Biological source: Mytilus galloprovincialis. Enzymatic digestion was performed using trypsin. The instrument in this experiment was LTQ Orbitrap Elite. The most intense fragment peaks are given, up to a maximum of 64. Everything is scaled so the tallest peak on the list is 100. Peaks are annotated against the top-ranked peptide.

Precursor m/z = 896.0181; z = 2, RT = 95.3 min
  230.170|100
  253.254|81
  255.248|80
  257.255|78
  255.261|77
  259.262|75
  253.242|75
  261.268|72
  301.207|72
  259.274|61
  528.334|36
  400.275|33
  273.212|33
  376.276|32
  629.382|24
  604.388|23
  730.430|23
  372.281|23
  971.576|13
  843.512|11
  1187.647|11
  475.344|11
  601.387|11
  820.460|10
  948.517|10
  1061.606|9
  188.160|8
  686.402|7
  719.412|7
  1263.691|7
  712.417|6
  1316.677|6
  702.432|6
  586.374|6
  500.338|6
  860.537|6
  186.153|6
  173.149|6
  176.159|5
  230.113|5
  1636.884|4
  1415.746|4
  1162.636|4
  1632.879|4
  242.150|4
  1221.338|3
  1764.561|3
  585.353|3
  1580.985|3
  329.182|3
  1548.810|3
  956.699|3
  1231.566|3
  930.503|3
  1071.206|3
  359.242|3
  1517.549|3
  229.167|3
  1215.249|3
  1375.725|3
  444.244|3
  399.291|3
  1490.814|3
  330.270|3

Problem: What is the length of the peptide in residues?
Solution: It has 12 residues.

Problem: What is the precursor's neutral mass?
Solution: Neutral mass: 1790.022 Da; formula: (m/z − 1.00728) × 2.

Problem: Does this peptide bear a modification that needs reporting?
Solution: Yes, the peptide has a TMT 6/10/11-plex tag on the N-terminus and a TMT 6/10/11-plex tag on K12.

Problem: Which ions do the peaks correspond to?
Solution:
* 376.276 = y1 +K(+229.16)
* 475.344 = y2 +V
* 604.388 = y3 +E
* 719.412 = y4 +D
* 820.460 = y5 +T
* 948.517 = y6 +Q
* 1061.606 = y7 +L
* 1263.691 = y9 +TT
* 1490.814 = y11 +VQ
* 301.207 = b1 +(+229.16)-A
* 400.275 = b2 +V
* 528.334 = b3 +Q
* 629.382 = b4 +T
* 730.430 = b5 +T
* 843.512 = b6 +L
* 971.576 = b7 +Q
* 1187.647 = b9 +TD
* 1316.677 = b10 +E
* 1415.746 = b11 +V
* 586.374 = y3-H2O
* 930.503 = y6-H2O
* 712.417 = b5-H2O
* 273.212 = a1
* 372.281 = a2
* 500.338 = a3
* 601.387 = a4
* 702.432 = a5
* 329.182 = int VQT
* 444.244 = int QTTL
* 230.170 = whole tag

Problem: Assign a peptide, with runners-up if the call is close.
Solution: (+229.16)-AVQTTLQTDEVK(+229.16)
Probability: 99%

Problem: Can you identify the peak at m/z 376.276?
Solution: At m/z 376.276: y1, corresponding to the last residue (K), charge 1+.

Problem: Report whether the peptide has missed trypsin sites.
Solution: No, none.